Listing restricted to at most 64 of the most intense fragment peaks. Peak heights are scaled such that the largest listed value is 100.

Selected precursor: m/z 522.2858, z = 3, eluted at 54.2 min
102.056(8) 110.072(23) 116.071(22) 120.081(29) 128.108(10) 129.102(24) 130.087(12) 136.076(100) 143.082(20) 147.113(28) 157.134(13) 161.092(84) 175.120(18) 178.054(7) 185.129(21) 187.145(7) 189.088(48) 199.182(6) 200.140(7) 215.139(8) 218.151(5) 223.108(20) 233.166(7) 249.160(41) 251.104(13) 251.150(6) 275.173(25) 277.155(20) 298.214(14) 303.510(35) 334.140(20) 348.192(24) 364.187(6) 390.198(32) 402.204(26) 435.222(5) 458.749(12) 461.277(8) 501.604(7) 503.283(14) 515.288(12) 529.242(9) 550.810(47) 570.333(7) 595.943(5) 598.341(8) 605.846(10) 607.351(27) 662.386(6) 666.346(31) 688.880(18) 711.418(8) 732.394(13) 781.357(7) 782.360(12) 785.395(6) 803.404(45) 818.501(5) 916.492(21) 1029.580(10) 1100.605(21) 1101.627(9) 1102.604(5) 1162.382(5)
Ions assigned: 147.113 [y1], 218.151 [y2], 275.173 [y3], 390.198 [y4], 503.283 [y5], 666.346 [y6], 803.404 [y7], 402.204 [y7++], 916.492 [y8], 458.749 [y8++], 1029.580 [y9], 515.288 [y9++], 1100.605 [y10], 550.810 [y10++], 607.351 [y11++], 688.880 [y12++], 732.394 [y13++], 189.088 [b2], 129.102 [y1-H2O], 130.087 [y1-NH3], 200.140 [y2-H2O], 785.395 [y7-H2O], 598.341 [y11-H2O++], 334.140 [b3-H2O], 161.092 [a2], 157.134 [internal IA-CO], 185.129 [internal IA], 223.108 [internal SY-CO], 249.160 [internal YI-CO], 251.104 [internal SY], 251.150 [internal IH], 277.155 [internal YI], 298.214 [internal IAL], 348.192 [internal YIA], 364.187 [internal SYI], 435.222 [internal SYIA], 461.277 [internal YIAL], 529.242 [internal HYLD], 110.072 [imm(H)], 136.076 [imm(Y)]
Rank 1: TSYIALIHYLDGAK
Confidence in the match: 99%
Runners-up: none found
Mods: none
Elemental formula: C73H113N17O21
Calculated monoisotopic mass: 1563.8297 Da
Mass error: +3.8 ppm
Matched intensity: 78%
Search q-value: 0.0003
Protein match: Large ribosomal subunit protein uL2 (rplB, A0ABT6T984)
Residues: 88-101
Precursor neutral mass: 1563.836 Da
Stretches of unproven order: none

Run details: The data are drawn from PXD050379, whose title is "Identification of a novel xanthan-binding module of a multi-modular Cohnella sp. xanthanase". This sample is of Cohnella sp. origin. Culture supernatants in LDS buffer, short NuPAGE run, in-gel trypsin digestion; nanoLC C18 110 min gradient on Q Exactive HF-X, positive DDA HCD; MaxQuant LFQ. The proteins underwent trypsin digestion. Dissociation method: HCD.